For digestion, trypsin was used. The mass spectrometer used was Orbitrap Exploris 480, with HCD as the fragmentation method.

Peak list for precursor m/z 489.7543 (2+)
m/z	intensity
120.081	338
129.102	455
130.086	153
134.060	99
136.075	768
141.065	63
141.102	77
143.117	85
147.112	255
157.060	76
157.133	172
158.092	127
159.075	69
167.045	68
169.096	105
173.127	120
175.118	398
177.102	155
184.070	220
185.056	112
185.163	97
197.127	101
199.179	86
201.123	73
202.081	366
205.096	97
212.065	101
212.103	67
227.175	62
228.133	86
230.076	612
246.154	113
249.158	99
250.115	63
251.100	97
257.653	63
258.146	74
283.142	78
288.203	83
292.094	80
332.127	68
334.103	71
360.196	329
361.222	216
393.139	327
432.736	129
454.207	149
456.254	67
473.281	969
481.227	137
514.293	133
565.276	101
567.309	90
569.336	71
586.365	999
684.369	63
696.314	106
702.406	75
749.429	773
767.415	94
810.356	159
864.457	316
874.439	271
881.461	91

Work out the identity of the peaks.
y1 175.118; y2 246.154; y3 360.196; y4 473.281; y5 586.365; y6 749.429; y7 864.457; b2 230.076; b3 393.139; y1-NH3 158.092; y4-NH3 456.254; y5-NH3 569.336; b2-H2O 212.065; a2 202.081; int LL-CO 199.179; int LL 227.175; int LN 228.133; immonium Y 136.075

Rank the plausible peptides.
NDYLLNAR
Probability correct: 99%